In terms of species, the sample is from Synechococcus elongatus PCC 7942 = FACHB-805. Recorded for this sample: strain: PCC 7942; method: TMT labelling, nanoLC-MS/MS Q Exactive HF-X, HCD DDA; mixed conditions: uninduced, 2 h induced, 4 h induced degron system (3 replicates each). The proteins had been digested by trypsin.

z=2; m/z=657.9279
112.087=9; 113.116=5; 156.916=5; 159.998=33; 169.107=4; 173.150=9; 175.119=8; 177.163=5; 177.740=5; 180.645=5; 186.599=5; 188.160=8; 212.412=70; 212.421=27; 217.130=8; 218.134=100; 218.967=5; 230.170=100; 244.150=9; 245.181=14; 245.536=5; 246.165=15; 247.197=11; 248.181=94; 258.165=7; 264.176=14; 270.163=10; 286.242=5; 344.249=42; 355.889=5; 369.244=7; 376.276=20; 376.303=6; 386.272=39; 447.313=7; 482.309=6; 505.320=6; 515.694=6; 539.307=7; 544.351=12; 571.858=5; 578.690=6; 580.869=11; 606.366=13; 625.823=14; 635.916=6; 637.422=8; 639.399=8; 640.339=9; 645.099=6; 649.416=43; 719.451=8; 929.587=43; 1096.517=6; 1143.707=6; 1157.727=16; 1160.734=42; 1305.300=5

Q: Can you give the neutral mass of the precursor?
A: The value is 1313.841 Da, the product of (m/z − 1.00728) and 2.

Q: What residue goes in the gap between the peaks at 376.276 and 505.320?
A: Observed difference: 129.044. Matching residue: glutamate (E). Residue mass: 129.043.

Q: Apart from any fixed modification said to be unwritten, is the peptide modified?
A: Yes - a TMT 6/10/11-plex tag on the N-terminus and a TMT 6/10/11-plex tag on K7.

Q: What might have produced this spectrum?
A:
  [+229.1629]-RPIITEK[+229.1629] (very high, 99%)

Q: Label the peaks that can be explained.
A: y1+ (376.28), y2+ (505.32), y3+ (606.37), y4+ (719.45), y6+ (929.59), b1+ (386.27), precursor-NH3++ (649.42), immonium R-NH3 (112.09), intact tag (230.17)

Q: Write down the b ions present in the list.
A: b1.

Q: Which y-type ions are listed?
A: y1, y2, y3, y4 and y6.

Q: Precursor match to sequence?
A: Referenced to the computed m/z of 657.9291, the error is -1.8 ppm.

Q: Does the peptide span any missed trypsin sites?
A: Count: 0.